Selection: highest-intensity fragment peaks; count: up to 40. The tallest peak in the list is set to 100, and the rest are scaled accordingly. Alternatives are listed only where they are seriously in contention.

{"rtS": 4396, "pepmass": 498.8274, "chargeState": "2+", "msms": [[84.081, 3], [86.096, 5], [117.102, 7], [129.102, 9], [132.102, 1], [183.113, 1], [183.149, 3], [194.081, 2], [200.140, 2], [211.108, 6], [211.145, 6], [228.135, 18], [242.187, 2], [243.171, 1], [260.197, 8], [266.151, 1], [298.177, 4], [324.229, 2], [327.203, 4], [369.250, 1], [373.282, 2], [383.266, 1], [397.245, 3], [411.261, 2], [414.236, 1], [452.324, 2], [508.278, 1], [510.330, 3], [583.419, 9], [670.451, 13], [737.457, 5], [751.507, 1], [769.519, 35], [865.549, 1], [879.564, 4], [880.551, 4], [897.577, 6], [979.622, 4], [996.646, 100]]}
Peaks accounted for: Imm-K-NH3 (84.081) | Imm-L/I (86.096) | y1 (132.102) | int(PL-CO) (183.149) | a2 (200.140) | b2-NH3 (211.108) | int(PL) (211.145) | b2 (228.135) | y2-H2O (242.187) | y2-NH3 (243.171) | y2 (260.197) | int(SPL) (298.177) | int(PLI) (324.229) | b3 (327.203) | y3 (373.282) | int(VSPL) (397.245) | int(SPLI) (411.261) | b4 (414.236) | int(PLIK) (452.324) | y5 (583.419) | y6 (670.451) | b7 (737.457) | y7-H2O (751.507) | y7 (769.519) | b8 (865.549) | y8-H2O (879.564) | y8-NH3 (880.551) | y8 (897.577) | precursor (996.646)
Peptide call: VQVSPLIKL
Confidence in the match: confident, 99%
Modified residues: none
Chemical formula: C47H85N11O12
Calculated monoisotopic mass: 995.6379 Da
Precursor error: +2.3 ppm
Share of listed intensity explained: 89%
From protein: ATP synthase F(0) complex subunit e, mitochondrial (ATP5ME, P56385)
Neutral mass: 995.640 Da
Order not fixed by the main ion series: P5-L6

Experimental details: The sample analysed here came from Homo sapiens. Conditions of this sample: run type: fraction series; strain: SK-N-MC expressing HLA-A*02:01; material: cells; health: Ewing sarcoma; treatment: untreated; extract: HLA class I peptides (bb7.2 immunoprecipitation); fraction: 7. Protease: none. Instrument = Orbitrap Fusion.